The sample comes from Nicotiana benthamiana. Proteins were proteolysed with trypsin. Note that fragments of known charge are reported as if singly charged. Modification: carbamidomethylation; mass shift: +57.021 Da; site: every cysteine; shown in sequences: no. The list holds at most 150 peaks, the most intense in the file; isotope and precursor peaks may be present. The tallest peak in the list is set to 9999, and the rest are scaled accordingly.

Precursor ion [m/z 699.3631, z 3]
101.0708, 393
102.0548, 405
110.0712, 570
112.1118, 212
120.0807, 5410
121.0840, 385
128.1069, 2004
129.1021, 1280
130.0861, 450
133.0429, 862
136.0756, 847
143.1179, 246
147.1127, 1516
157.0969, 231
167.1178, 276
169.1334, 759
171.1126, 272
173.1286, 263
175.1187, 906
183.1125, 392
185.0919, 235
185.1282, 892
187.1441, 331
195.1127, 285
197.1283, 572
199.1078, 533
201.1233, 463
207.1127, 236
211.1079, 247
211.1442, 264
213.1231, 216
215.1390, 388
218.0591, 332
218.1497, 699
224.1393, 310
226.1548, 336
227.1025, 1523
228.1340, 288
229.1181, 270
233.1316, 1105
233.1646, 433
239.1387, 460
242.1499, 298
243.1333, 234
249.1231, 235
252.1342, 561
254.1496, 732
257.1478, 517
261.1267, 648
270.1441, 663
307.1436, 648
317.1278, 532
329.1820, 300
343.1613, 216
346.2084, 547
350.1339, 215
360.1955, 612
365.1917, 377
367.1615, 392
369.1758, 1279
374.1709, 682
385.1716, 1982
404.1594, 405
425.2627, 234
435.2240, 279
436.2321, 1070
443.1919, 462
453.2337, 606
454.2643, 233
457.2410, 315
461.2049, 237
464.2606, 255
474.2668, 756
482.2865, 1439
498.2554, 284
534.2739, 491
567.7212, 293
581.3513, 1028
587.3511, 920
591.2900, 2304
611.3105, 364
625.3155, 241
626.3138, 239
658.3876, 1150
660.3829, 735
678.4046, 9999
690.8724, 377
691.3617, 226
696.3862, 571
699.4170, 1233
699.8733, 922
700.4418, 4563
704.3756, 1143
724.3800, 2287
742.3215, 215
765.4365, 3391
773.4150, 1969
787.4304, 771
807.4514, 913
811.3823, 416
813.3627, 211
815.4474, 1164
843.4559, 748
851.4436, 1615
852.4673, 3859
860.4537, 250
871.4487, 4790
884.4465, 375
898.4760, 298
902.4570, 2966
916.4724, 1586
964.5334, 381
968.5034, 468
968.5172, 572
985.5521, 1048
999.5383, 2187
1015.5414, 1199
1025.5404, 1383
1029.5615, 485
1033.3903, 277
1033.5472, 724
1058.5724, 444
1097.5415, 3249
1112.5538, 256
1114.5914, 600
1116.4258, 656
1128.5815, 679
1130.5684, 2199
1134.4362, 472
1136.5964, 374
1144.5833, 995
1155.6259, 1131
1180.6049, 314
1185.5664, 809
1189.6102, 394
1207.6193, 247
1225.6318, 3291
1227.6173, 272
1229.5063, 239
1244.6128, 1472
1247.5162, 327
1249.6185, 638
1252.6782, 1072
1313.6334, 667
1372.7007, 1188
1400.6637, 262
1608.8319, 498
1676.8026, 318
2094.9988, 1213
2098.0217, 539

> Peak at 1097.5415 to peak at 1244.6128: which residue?
A gap of 147.0713 fits phenylalanine (F), residue mass 147.0684.

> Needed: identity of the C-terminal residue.
R, arginine.

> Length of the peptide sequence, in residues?
A total of 18 residues.

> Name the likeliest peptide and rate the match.
M[Oxidation]LVQHVFPEFSSPVGHLR
ID confidence: almost certain

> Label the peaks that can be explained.
175.1187 = y1; 425.2627 = y3; 482.2865 = y4; 581.3513 = y5; 678.4046 = y6; 765.4365 = y7; 852.4673 = y8; 999.5383 = y9; 1128.5815 = y10; 1225.6318 = y11; 1372.7007 = y12; 1608.8319 = y14; 261.1267 = b2; 360.1955 = b3; 625.3155 = b5; 724.3800 = b6; 871.4487 = b7; 436.2321 = b7^2; 968.5034 = b8; 1097.5415 = b9; 1244.6128 = b10; 1207.6193 = y11-H2O; 197.1283 = b2-CH4SO; 660.3829 = b6-CH4SO; 807.4514 = b7-CH4SO; 1033.5472 = b9-CH4SO; 1313.6334 = b11-H2O; 1400.6637 = b12-H2O; 233.1316 = a2; 696.3862 = a6; 843.4559 = a7; 129.1021 = internal-VG-CO; 157.0969 = internal-VG; 185.0919 = internal-SP; 199.1078 = internal-PE-CO; 227.1025 = internal-PE; 228.1340 = internal-VQ; 254.1496 = internal-PVG; 365.1917 = internal-VQH; 374.1709 = internal-FPE; 461.2049 = internal-PEFS; 464.2606 = internal-VQHV; 101.0708 = immonium Q; 102.0548 = immonium E; 110.0712 = immonium H; 120.0807 = immonium F; 121.0840 = immonium F 13C

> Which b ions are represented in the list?
b2, b3, b5, b6, b7, b8, b9 and b10.

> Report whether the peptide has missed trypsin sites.
No missed sites.

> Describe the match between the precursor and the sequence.
m/z (calc) = 699.3630; error = +0.1 ppm.

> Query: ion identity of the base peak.
m/z 678.4046, ion y6, the last 6 residues (PVGHLR), charge 1+.